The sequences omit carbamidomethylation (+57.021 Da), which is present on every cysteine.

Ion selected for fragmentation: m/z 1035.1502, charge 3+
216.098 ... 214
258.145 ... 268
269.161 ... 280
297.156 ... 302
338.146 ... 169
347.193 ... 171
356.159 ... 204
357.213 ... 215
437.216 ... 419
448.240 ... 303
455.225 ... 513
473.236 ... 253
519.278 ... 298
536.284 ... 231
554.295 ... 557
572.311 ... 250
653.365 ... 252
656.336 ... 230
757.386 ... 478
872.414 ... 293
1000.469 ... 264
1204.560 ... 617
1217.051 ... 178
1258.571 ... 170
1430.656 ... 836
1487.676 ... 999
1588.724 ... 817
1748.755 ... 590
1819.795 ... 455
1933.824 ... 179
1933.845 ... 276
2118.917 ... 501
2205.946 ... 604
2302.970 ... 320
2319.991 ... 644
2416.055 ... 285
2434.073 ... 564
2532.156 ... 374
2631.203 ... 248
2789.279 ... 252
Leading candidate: GGTVSAVVLNSGGANACTGPEGFQDTHATAEK (0.99)
Molecular formula: C128H203N39O49S | Explained intensity: 83% | Bonds covered: 22 of 31 | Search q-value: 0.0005 | Source protein: Arginine biosynthesis bifunctional protein ArgJ (argJ, A0ABY3ZCK8) | Position in protein: 61-92 | Observed mass: 3102.429 Da | Order not shown by the fragments: G1-T3, S5-A6, G12-A14, P20-E21, G22-F23, A30-K32
Peaks accounted for:
216.098,b3
258.145,y2-H2O
297.156,b4-H2O
347.193,y3
357.213,VSAV internal
448.240,y4
455.225,b6-H2O
473.236,b6
519.278,y5
554.295,b7-H2O
653.365,b8-H2O
656.336,y6
757.386,y7
872.414,y8
1000.469,y9
1204.560,y11
1217.051,y24++
1430.656,y13
1487.676,y14
1588.724,y15
1748.755,y16
1819.795,y17
1933.824,y18
2118.917,y21
2205.946,y22
2302.970,y23-NH3
2319.991,y23
2416.055,y24-NH3
2532.156,y25
2631.203,y26
2789.279,y28

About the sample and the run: The specimen is from Streptomyces rimosus subsp. rimosus. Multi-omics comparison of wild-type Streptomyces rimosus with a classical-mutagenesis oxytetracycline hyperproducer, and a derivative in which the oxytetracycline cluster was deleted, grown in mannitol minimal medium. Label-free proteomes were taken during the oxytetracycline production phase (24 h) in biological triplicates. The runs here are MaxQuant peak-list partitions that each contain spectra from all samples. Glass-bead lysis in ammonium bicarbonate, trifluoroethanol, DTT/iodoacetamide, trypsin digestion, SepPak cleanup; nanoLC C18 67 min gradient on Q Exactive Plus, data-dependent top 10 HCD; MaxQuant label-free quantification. Sample conditions: material: cells. The proteins had been digested by trypsin. Where isotope peaks gave a fragment's charge, it was converted to its singly charged m/z.